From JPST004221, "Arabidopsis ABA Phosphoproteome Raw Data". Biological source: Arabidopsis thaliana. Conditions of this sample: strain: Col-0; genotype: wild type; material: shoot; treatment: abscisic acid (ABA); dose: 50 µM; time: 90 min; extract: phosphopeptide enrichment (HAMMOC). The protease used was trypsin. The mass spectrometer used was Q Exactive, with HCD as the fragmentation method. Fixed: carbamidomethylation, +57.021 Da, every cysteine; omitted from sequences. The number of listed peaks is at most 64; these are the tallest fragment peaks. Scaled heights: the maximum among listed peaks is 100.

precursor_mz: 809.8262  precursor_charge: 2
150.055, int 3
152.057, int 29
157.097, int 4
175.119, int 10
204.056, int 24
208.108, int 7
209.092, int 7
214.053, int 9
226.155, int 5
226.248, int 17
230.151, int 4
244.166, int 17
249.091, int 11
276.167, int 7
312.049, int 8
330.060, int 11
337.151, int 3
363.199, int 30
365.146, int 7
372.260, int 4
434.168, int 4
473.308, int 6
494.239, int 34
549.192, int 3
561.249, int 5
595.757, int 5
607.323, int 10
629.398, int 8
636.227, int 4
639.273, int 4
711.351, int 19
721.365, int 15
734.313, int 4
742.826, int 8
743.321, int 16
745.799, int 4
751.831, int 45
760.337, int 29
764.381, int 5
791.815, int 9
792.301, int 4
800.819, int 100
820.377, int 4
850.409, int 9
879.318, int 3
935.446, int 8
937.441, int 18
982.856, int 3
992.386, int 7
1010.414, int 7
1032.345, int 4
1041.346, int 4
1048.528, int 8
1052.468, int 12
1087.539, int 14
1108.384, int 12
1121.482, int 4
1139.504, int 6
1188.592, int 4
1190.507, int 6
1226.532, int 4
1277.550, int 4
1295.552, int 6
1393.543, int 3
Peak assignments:
ion	m/z
y1 +R	175.119
y2 +T	276.167
y3 +S	363.199
y4 +M	494.239
y5 +I	607.323
y6 +N	721.365
y7 +E	850.409
y8 +S	937.441
y9 +D	1052.468
y10 +S	1139.504
y11 +S	1226.532
y12 +S[Phospho]	1393.543
y13 2+ +P	745.799
y10-H2O	1121.482
y10-H2O 2+	561.249
y12-H3PO4	1295.552
b2-H2O	208.108
b2-NH3	209.092
b10-NH3	1108.384
prec-H2O 2+	800.819
Candidates, best first: {"QPS[Phospho]SSDSENIMSTR": "high"}
Mods: phosphorylation on S3 | Theoretical neutral mass: 1617.6342 Da | Error: +2.3 ppm | Backbone bonds with an ion: 13 of 13 | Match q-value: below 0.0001 | Observed mass: 1617.638 Da